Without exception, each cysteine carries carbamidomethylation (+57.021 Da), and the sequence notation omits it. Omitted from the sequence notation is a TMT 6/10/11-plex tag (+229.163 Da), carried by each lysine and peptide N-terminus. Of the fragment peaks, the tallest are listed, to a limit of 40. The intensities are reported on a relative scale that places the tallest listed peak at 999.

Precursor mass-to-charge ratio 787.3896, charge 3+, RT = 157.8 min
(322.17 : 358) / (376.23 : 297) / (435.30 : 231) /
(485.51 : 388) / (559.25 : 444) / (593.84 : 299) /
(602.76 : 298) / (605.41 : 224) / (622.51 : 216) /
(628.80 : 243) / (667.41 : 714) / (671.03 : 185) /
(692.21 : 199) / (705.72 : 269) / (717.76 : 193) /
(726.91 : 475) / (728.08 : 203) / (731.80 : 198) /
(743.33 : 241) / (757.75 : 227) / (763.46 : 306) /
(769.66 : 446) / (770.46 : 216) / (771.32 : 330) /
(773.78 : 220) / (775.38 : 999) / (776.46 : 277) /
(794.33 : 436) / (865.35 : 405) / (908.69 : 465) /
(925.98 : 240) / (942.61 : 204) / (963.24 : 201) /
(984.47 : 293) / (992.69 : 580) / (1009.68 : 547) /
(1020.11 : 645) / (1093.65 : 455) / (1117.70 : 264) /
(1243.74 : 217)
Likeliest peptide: Q(+0.98)GSPAQGGGFSFTNPFDIFR (leaning); or QGSPAQ(+0.98)GGGFSFTNPFDIFR (doubtful)
Protein: DnaJ shv (PAPYR_5254, A0ABQ8UJH6)
Ions assigned, assuming the first: 322.17 is y2, 435.30 is y3, 559.25 is b10++, 593.84 is b11-H2O++, 602.76 is b11++, 622.51 is y10++, 667.41 is b12-H2O++, 726.91 is b13++, 794.33 is y6, 908.69 is y7, 942.61 is a9, 1009.68 is y8, 1020.11 is b18++, 1093.65 is b19++, 1117.70 is b10, 1243.74 is y10

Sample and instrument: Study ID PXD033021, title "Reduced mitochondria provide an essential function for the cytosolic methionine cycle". Sample from Paratrimastix pyriformis. The study maps the subcellular proteome of the free-living anaerobic flagellate Paratrimastix pyriformis, which has reduced mitochondria, using LOPIT. Differential centrifugation fractions were TMT-labelled, pooled into one multiplex and split into high-pH reversed-phase fractions, to assign proteins to organelles including those of one-carbon folate metabolism. The sample: material: cells; tmt channels: differential centrifugation subcellular fractions (LOPIT). For digestion, trypsin was used. Which instrument and fragmentation? Orbitrap Fusion and CID. Expect fragment mass errors of up to 0.5 m/z.